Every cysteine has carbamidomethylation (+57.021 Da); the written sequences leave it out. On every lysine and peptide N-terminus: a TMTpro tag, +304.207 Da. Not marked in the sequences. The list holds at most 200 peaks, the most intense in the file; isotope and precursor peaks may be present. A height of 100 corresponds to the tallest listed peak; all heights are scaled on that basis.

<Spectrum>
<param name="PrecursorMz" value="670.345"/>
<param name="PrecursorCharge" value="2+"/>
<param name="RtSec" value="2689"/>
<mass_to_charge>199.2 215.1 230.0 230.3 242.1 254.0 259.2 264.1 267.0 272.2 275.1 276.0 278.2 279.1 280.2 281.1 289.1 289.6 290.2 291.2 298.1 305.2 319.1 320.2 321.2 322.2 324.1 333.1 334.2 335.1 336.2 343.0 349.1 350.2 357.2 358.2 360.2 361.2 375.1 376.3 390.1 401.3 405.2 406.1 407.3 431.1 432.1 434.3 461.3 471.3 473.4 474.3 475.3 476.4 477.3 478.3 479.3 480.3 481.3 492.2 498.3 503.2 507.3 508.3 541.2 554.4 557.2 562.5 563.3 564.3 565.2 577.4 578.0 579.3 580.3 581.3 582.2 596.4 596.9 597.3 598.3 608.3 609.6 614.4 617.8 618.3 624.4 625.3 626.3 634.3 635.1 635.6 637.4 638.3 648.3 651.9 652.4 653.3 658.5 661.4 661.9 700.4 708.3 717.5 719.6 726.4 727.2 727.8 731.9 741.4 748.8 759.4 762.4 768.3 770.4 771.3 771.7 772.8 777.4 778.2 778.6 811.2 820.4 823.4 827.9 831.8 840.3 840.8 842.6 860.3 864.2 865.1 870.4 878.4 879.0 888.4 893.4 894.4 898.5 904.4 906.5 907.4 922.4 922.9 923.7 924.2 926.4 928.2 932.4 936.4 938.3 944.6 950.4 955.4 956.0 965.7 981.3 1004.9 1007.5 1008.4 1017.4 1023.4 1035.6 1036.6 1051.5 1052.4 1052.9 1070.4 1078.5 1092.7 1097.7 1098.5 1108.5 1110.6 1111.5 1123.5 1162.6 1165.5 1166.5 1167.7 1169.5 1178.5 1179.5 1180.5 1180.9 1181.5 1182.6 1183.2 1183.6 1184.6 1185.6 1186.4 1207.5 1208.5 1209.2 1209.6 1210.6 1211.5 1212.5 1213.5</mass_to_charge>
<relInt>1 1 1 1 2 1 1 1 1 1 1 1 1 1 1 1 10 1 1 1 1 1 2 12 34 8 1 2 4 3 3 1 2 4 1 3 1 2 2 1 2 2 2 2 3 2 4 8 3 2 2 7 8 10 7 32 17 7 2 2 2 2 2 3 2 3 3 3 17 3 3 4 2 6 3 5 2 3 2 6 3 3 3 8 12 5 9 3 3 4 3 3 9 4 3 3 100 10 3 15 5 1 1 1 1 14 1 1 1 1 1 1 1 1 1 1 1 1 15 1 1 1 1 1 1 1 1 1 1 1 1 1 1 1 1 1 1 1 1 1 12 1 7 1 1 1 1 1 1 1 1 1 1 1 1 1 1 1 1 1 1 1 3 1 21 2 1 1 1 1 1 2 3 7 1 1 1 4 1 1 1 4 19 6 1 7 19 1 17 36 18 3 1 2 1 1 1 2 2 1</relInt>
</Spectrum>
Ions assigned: y3 289.1, y6 614.4, y7 777.4, y8 906.5, b1 434.3, b2 563.3, b3 726.4, b5 922.4, b6 1051.5, b7 1108.5, b8 1165.5, y6-H2O 596.4, y6-NH3 597.3, parent-H2O 2+ 661.4, b2 iso1 564.3, y6-NH3 iso1 598.3, b3 iso1 727.2, y8 iso1 907.4, b6 iso1 1052.4, b8 iso1 1166.5
Best candidate: EEYPVEGGR
Reliability: high, 99%
Runners-up: none found
PTMs: only the fixed ones
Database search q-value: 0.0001

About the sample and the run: The biological material was derived from Streptomyces formicae. Proteins were cut into peptides with trypsin. Fragmentation by CID; spectra measured on Orbitrap Eclipse. Fragment masses are of low resolution, good to about 0.5 m/z.